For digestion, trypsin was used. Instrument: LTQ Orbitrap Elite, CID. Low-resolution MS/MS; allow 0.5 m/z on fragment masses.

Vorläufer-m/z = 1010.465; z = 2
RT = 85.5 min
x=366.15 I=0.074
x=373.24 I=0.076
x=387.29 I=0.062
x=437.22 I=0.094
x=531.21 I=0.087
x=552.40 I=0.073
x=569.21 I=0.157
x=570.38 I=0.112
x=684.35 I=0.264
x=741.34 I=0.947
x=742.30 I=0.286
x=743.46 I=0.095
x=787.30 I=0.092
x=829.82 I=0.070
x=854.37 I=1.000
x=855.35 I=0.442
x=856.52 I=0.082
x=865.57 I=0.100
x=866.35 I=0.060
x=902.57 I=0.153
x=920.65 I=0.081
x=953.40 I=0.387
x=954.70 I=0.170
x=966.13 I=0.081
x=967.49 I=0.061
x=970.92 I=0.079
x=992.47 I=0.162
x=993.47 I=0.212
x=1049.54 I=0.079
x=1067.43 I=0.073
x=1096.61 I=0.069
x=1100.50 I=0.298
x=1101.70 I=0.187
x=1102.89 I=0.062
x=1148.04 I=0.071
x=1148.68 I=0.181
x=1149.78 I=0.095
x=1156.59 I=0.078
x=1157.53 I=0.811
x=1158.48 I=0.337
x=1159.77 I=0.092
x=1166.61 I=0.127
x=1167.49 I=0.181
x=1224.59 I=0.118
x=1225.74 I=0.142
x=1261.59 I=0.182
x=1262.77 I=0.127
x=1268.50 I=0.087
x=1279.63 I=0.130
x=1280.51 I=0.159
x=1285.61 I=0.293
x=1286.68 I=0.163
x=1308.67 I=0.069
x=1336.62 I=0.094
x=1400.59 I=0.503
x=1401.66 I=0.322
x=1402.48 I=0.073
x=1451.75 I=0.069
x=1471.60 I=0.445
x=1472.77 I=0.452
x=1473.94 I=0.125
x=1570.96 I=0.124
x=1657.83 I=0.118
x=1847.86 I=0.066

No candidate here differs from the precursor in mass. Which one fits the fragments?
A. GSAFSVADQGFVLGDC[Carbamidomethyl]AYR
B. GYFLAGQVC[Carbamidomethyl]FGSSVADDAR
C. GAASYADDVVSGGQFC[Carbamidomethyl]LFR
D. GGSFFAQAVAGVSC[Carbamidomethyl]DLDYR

A, i.e. GSAFSVADQGFVLGDC[Carbamidomethyl]AYR.

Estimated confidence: firm
Peaks accounted for:
  854.37 y7
  741.34 y6
  1157.53 y10
  1400.59 y12
  1472.77 y13 isotope
  1471.60 y13
  855.35 y7 isotope
  953.40 y8
  1158.48 y10 isotope
  1401.66 y12 isotope
  1100.50 y9
  1285.61 y11
  742.30 y6 isotope
  684.35 y5
  1101.70 y9 isotope
  1261.59 b13-H2O
  1286.68 y11 isotope
  569.21 y4
  1279.63 b13
  1166.61 b12
  1262.77 b13-H2O isotope
  1657.83 y15
  1336.62 b14
  1268.50 y11-NH3
  531.21 b6-H2O
  1049.54 b11-H2O
  1067.43 b11
  1451.75 b15
  1308.67 a14